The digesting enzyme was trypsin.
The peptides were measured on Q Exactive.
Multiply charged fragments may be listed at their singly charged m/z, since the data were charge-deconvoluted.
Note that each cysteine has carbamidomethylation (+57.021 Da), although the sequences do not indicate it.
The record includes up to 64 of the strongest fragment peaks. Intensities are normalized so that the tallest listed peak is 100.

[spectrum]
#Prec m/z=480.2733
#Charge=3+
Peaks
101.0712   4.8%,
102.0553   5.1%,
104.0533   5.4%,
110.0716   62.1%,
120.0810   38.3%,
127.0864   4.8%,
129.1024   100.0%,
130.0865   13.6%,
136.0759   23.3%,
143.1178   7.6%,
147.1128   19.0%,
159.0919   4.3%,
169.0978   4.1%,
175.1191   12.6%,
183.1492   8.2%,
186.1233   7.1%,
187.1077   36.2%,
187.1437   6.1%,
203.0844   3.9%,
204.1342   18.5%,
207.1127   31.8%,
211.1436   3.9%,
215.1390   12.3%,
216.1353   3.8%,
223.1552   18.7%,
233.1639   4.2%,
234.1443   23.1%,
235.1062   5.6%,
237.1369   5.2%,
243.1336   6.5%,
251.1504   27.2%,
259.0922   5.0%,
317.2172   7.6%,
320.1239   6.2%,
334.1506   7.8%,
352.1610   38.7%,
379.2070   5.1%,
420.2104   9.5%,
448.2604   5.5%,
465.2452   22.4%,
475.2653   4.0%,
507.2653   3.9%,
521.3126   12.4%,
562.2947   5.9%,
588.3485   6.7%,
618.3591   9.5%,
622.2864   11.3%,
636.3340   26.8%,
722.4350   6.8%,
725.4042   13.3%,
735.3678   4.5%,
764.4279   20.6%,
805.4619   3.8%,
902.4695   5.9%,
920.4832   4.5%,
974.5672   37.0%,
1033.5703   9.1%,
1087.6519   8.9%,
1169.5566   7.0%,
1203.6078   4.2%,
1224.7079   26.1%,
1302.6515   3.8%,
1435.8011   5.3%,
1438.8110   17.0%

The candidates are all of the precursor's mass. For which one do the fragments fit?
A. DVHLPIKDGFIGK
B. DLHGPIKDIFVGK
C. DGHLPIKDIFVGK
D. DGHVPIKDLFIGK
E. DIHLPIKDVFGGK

A

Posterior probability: 99%
Annotation: 110.0716 is immonium H, 120.0810 is immonium F, 129.1024 is y1-H2O, 130.0865 is y1-NH3, 147.1128 is y1, 183.1492 is int LP-CO, 186.1233 is y2-H2O, 187.1077 is a2, 204.1342 is y2, 211.1436 is int LP, 223.1552 is int HL-CO, 251.1504 is int HL, 317.2172 is y3, 320.1239 is int DGF, 334.1506 is b3-H2O, 352.1610 is b3, 465.2452 is b4, 521.3126 is y5, 562.2947 is b5, 636.3340 is y6, 764.4279 is y7, 974.5672 is y9, 1087.6519 is y10, 1224.7079 is y11, 1438.8110 is precursor